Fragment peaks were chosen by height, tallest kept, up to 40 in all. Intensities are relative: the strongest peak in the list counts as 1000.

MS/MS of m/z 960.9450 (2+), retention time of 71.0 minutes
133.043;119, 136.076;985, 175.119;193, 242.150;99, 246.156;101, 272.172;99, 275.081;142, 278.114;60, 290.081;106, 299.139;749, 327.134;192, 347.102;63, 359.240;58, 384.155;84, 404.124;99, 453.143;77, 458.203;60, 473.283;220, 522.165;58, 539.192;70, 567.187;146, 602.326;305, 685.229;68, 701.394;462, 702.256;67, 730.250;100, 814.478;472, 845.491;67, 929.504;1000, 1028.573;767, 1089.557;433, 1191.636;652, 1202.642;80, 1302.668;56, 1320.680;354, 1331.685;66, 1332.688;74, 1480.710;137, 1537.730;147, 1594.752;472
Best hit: YYGGC(+57.02)EYVDIVENLAR
Match probability: 99%
Could also be: n/a
Modified residues: carbamidomethylation on C5
Formula: C85H125N21O28S
Calculated monoisotopic mass: 1919.8724 Da
Share of listed intensity explained: 86%
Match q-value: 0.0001
From protein: Serine hydroxymethyltransferase (glyA, A0A857DN11)
Measured neutral mass: 1919.875 Da
Order not fixed by the main ion series: none
Assigned peaks:
* 175.119 = y1
* 246.156 = y2
* 359.240 = y3
* 473.283 = y4
* 602.326 = y5
* 701.394 = y6
* 814.478 = y7
* 929.504 = y8
* 1028.573 = y9
* 1191.636 = y10
* 1320.680 = y11
* 1480.710 = y12
* 1537.730 = y13
* 1594.752 = y14
* 327.134 = b2
* 384.155 = b3
* 730.250 = b6
* 1302.668 = y11-18
* 299.139 = a2
* 702.256 = a6
* 275.081 = GGC(+57.02) internal
* 278.114 = YGG internal
* 290.081 = C(+57.02)E internal
* 347.102 = GC(+57.02)E internal
* 404.124 = GGC(+57.02)E internal
* 453.143 = C(+57.02)EY internal
* 133.043 = C(cam) immonium
* 136.076 = Y immonium
Probably mixed in: GALAFQEIPSYVLEEPR (2+), giving b3 242.150, y2 272.172, y9 1089.557, y10 1202.642, y11 1331.685

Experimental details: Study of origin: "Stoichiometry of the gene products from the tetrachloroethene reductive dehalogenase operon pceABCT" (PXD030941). The material is from Dehalobacter restrictus. Cleaved with trypsin. Which instrument and fragmentation? Orbitrap Exploris 480 and HCD.